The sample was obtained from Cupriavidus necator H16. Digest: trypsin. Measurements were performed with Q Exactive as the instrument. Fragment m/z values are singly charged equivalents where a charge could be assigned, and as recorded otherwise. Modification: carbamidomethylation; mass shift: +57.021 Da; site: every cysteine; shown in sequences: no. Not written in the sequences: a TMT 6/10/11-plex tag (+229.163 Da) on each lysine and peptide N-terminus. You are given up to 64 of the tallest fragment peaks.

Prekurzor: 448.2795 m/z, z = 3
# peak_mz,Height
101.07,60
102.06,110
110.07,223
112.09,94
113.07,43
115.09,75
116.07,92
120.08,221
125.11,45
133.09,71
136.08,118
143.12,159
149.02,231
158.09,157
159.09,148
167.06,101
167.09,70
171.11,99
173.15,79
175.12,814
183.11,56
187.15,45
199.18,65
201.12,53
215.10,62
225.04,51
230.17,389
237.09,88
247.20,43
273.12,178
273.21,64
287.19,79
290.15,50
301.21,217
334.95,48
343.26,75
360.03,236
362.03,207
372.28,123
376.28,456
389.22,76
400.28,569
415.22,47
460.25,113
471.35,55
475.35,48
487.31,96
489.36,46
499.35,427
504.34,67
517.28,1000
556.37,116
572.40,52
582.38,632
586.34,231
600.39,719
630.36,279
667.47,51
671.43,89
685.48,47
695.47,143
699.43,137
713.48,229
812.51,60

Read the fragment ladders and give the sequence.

The neutral mass is 1341.817 Da for the 3+ precursor at m/z 448.2795.

The y-ion series, read from the C-terminus, with a start of 19.018 (water plus a proton):
y1 175.12: +156.10 = R
y2 290.15: +115.03 = D
y3 389.22: +99.07 = V
y4 460.25: +71.03 = A
y5 517.28: +57.03 = G
y6 630.36: +113.08 = L/I
The last y ion falls 712.46 short of MH+, which corresponds to an unresolved gap

For the b series, read from the N-terminus and start from a proton (1.007):
b1 301.21: +300.20 = A with the terminal +229.16
b2 400.28: +99.07 = V
b3 499.35: +99.07 = V
b4 600.39: +101.04 = T
b5 713.48: +113.09 = L/I

Matched to AVVTLIGAVDR, 1341.818 Da calc. Telling L from I takes more than these masses.

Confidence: 99%
Fragment annotation: 517.28 -> y5+, 175.12 -> y1+, 600.39 -> b4+, 582.38 -> b4-H2O+, 400.28 -> b2+, 499.35 -> b3+, 230.17 -> intact tag, 630.36 -> y6+, 713.48 -> b5+, 301.21 -> b1+, 273.12 -> y2-NH3+, 143.12 -> internal IG-CO, 158.09 -> y1-NH3+, 695.47 -> b5-H2O+, 372.28 -> a2+, 460.25 -> y4+, 171.11 -> internal IG, 112.09 -> immonium R-NH3, 389.22 -> y3+, 273.21 -> a1+, 215.10 -> internal VD, 183.11 -> internal VT-H2O, 471.35 -> a3+, 201.12 -> internal VT, 572.40 -> a4+, 290.15 -> y2+, 685.48 -> a5+